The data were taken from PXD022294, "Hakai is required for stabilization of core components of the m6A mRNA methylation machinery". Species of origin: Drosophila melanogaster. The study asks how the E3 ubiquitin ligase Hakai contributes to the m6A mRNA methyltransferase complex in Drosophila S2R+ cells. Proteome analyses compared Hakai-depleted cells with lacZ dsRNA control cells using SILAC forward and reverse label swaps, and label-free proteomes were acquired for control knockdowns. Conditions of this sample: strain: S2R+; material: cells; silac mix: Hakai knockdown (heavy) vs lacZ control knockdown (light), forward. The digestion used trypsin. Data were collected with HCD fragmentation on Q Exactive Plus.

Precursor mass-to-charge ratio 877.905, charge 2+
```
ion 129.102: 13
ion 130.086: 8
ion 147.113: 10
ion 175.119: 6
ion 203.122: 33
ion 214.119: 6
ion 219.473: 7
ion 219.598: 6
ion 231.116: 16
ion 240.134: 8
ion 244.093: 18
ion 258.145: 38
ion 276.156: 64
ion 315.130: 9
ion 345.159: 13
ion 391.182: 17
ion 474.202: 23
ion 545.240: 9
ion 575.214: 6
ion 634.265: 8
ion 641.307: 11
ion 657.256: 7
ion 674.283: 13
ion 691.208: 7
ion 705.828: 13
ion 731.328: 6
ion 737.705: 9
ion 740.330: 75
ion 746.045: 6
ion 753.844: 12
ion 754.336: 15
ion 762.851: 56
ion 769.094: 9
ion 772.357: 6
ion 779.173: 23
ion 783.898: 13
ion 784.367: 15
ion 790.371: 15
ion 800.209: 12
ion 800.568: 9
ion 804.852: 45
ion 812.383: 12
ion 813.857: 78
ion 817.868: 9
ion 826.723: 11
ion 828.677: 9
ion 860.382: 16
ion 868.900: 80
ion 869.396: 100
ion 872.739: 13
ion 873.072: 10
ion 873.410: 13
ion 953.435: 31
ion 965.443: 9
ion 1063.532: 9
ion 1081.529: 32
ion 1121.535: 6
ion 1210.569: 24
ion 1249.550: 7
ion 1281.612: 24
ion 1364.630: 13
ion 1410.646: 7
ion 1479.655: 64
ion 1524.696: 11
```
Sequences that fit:
1) MVNEAEKYRNEDEK (prob. 99%)
Mods: none
Elemental formula: C72H115N21O28S
Explained intensity: 77%
Protein match: Heat shock 70 kDa protein cognate 4 (Hsc70-4, P11147)
Protein's organism: Drosophila melanogaster
Neutral mass: 1753.795 Da
Residues whose order the peaks leave open: N10-E11
Assigned peaks: y1-H2O = 129.10 | y1-NH3 = 130.09 | y1 = 147.11 | a2 = 203.12 | internal VN = 214.12 | b2 = 231.12 | internal NE = 244.09 | y2-H2O = 258.15 | y2 = 276.16 | internal NEA = 315.13 | b3 = 345.16 | y3 = 391.18 | b4 = 474.20 | b5 = 545.24 | y5 = 634.27 | y10++ = 641.31 | b6-NH3 = 657.26 | b6 = 674.28 | y11++ = 705.83 | b12-H2O++ = 731.33 | b12++ = 740.33 | y12-H2O++ = 753.84 | y12-NH3++ = 754.34 | y12++ = 762.85 | y6-H2O = 772.36 | b7-H2O = 784.37 | y6 = 790.37 | b13++ = 804.85 | y13++ = 812.38 | precursor-H2O++ = 868.90 | precursor-NH3++ = 869.40 | y7 = 953.44 | b8 = 965.44 | y8 = 1081.53 | b9 = 1121.54 | y9 = 1210.57 | y10 = 1281.61 | b11 = 1364.63 | y11 = 1410.65 | b12 = 1479.66 | y12 = 1524.70